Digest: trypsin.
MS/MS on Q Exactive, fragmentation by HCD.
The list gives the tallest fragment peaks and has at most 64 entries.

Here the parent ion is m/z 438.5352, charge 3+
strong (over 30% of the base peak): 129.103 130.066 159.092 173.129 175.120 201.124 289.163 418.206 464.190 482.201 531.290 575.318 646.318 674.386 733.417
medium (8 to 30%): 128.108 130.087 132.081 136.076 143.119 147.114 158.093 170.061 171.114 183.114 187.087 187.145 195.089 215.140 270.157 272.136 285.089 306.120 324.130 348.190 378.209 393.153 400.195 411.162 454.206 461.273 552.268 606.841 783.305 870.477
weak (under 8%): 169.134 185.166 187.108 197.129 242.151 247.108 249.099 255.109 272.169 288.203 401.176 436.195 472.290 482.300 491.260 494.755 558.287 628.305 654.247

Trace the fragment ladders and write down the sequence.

Neutral mass 1312.584 Da (precursor m/z 438.5352, 3+).

y ions read from the C-terminal end; the starting point is water plus a proton (19.018):
y1 175.120: +156.102 = R
y2 289.163: +114.043 = N
y3 418.206: +129.043 = E
y4 531.290: +113.084 = L/I
y5 646.318: +115.028 = maybe D
What is left from the last y ion to MH+: 667.27 = a stretch of undetermined residues

b series | from N-terminus | start H+ (1.007):
b2 195.089: +194.082 = tentatively G + H, order unknown
b3 324.130: +129.041 = E
b4 411.162: +87.032 = S
b5 482.201: +71.039 = A
b7 783.305: +301.104 = tentatively D + W, order unknown

Given the precursor mass, the b ion at 482.201 and the y ion at 646.318 break bonds that are 186.08 apart: W

That gives [194.082 Da]ESAW[115.028 Da]LENR; these steps do not settle the rest. Each L may be isoleucine.

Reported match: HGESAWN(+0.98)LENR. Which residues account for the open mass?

- HG: calculated 194.080, observed 194.082
- N(+0.98): calculated 115.027, observed 115.028
Calculated mass 1312.580 Da; observed 1312.584 Da.

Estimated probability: 99%
Assignments:
175.120: y1+
289.163: y2+
418.206: y3+
531.290: y4+
646.318: y5+
195.089: b2+
324.130: b3+
411.162: b4+
482.201: b5+
783.305: b7+
158.093: y1-NH3+
272.136: y2-NH3+
400.195: y3-H2O+
401.176: y3-NH3+
628.305: y5-H2O+
306.120: b3-H2O+
393.153: b4-H2O+
464.190: b5-H2O+
454.206: a5+
159.092: immonium W